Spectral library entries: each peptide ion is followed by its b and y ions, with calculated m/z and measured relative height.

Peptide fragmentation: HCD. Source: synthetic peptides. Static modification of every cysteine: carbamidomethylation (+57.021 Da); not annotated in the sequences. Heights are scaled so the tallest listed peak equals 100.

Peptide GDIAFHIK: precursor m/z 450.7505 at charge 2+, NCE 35
147.113/21.48 "y1"
173.056/8.97 "b2"
260.197/12.59 "y2"
286.140/20.76 "b3"
357.177/7.77 "b4"
364.726/19.56 "y6^2"
397.256/20.96 "y3"
422.240/5.08 "y7^2"
544.324/46.19 "y4"
615.361/100.00 "y5"
728.445/17.88 "y6"

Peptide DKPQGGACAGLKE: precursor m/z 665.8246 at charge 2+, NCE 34
148.060/3.62 "y1"
244.129/15.12 "b2"
276.155/31.54 "y2"
341.182/1.55 "b3"
389.239/2.94 "y3"
407.679/0.65 "b8^2"
446.261/6.41 "y4"
469.241/1.40 "b4"
471.709/0.75 "b10^2"
495.737/3.43 "y10^2"
517.298/3.63 "y5"
526.262/1.53 "b5"
544.264/100.00 "y11^2"
583.283/0.42 "b6"
592.298/1.09 "b12^2"
608.311/10.42 "y12^2"
654.321/1.60 "b7"
677.329/3.74 "y6"
748.366/1.97 "y7"
805.387/4.05 "y8"
814.351/1.59 "b8"
862.409/26.64 "y9"
885.388/1.65 "b9"
942.410/5.78 "b10"
990.467/7.01 "y10"
1055.494/10.65 "b11"
1087.520/34.99 "y11"

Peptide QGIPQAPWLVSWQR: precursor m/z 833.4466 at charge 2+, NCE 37
175.119/10.75 "y1"
186.087/37.43 "b2"
299.171/35.77 "b3"
303.178/3.32 "y2"
396.224/2.95 "b4"
489.257/5.18 "y3"
536.290/4.01 "y8^2"
576.289/18.59 "y4"
675.357/16.02 "y5"
769.417/0.97 "y13^2"
788.441/14.27 "y6"
974.521/9.72 "y7"
1071.573/100.00 "y8"
1142.611/36.18 "y9"
1270.669/7.01 "y10"
1367.722/68.12 "y11"

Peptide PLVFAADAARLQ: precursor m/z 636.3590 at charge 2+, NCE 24
147.076/3.71 "y1"
211.144/100.00 "b2"
260.160/5.73 "y2"
310.213/83.11 "b3"
408.222/0.31 "y8^2"
416.262/9.75 "y3"
457.281/25.17 "b4"
481.756/1.46 "y9^2"
487.299/10.69 "y4"
506.782/16.38 "b10^2"
528.318/26.71 "b5"
531.291/3.43 "y10^2"
558.336/15.81 "y5"
563.324/23.14 "b11^2"
587.833/0.62 "y11^2"
599.355/14.94 "b6"
673.363/28.10 "y6"
714.382/7.50 "b7"
744.400/43.26 "y7"
785.419/3.38 "b8"
815.437/40.06 "y8"
856.456/2.91 "b9"
962.505/63.77 "y9"
1012.557/4.02 "b10"
1061.574/39.58 "y10"
1125.641/2.85 "b11"
1174.658/4.98 "y11"